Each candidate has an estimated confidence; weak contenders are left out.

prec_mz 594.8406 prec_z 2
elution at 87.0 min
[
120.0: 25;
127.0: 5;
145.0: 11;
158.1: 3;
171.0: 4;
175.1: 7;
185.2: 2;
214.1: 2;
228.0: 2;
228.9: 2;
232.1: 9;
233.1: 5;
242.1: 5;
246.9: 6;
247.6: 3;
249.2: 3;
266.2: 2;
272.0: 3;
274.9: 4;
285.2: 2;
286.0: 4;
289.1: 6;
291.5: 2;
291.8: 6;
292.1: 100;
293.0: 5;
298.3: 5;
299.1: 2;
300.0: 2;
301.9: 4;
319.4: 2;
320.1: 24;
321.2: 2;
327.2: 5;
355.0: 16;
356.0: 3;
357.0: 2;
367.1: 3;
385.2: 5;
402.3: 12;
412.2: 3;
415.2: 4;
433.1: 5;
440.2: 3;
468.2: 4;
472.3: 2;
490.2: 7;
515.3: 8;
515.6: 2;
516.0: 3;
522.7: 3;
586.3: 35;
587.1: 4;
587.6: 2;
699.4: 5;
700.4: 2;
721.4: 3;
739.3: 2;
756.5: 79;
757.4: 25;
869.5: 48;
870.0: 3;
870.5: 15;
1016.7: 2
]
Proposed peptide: (cam)-DFLGLALLGGR (low, 60%); else D(cam)FLGLALLGGR (very low, 30%)
Fragment annotation, taking the likeliest candidate: 120.0: immonium F; 145.0: a1; 158.1: y1-NH3; 175.1: y1; 214.1: y2-H2O; 232.1: y2; 289.1: y3; 292.1: a2; 320.1: b2; 385.2: y4-NH3; 402.3: y4; 415.2: b3-H2O; 433.1: b3; 472.3: b4-H2O; 490.2: b4; 515.3: y5; 586.3: y6; 587.1: y6 isotope; 699.4: y7; 700.4: y7 isotope; 756.5: y8; 757.4: y8 isotope; 869.5: y9; 1016.7: y10

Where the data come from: Enzymatic digestion was performed using trypsin. Precursor fragmentation: HCD. Expect fragment mass errors of up to 0.5 m/z.